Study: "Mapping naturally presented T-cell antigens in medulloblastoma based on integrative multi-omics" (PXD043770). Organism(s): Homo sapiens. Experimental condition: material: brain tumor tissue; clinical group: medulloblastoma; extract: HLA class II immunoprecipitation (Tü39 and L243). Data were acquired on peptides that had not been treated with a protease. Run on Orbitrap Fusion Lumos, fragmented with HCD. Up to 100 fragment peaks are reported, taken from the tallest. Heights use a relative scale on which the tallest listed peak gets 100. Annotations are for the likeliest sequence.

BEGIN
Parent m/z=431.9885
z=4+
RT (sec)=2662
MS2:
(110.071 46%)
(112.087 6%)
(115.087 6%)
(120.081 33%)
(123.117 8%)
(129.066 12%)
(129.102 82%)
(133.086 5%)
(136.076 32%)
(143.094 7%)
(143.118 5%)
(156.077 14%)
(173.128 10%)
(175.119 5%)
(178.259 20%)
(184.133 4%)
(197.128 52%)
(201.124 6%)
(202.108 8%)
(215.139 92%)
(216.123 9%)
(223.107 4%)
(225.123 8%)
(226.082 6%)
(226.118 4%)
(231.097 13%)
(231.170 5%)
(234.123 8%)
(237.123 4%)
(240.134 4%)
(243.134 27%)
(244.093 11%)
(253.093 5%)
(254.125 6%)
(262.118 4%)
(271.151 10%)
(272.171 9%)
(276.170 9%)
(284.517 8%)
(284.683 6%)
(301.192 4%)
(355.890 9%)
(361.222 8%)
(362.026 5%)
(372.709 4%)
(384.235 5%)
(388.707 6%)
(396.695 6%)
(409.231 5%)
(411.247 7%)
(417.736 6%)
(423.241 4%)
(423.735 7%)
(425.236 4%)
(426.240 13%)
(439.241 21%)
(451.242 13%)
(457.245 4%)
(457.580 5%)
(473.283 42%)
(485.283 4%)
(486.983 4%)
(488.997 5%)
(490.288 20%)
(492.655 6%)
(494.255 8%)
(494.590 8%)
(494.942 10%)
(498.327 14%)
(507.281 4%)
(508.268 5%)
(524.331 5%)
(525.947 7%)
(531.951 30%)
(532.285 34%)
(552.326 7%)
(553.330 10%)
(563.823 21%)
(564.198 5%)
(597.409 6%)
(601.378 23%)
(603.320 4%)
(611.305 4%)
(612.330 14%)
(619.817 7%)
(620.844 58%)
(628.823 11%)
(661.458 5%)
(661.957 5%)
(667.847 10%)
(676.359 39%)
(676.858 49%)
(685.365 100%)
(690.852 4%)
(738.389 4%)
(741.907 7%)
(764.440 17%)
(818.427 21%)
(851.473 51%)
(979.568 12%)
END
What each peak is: 473.283 (y4+); 601.378 (y5+); 301.192 (y5++); 764.440 (y6+); 851.473 (y7+); 426.240 (y7++); 979.568 (y8+); 490.288 (y8++); 563.823 (y9++); 620.844 (y10++); 685.365 (y11++); 457.245 (y11+++); 741.907 (y12++); 494.942 (y12+++); 243.134 (b2+); 531.951 (b13+++); 612.330 (y10-NH3++); 676.359 (y11-H2O++); 676.858 (y11-NH3++); 225.123 (b2-H2O+); 215.139 (a2+); 226.082 (internal-EN-H2O); 234.123 (internal-NF-CO); 244.093 (internal-EN); 262.118 (internal-NF); 276.170 (internal-FK); 112.087 (Imm-R-NH3); 120.081 (Imm-F); 136.076 (Imm-Y); 457.580 (y11+++ M+1); 532.285 (b13+++ M+1)
Best hit: IEIENFKSYKGRQI (confidence 99%)
Molecular formula: C78H125N21O23
Mass error: -0.5 ppm
Share of listed intensity explained: 55%
Bond coverage: 10 of 13
Protein's organism: Homo sapiens
Measured neutral mass: 1723.925 Da
Residues the ladder does not order: I1-E2, G11-Q13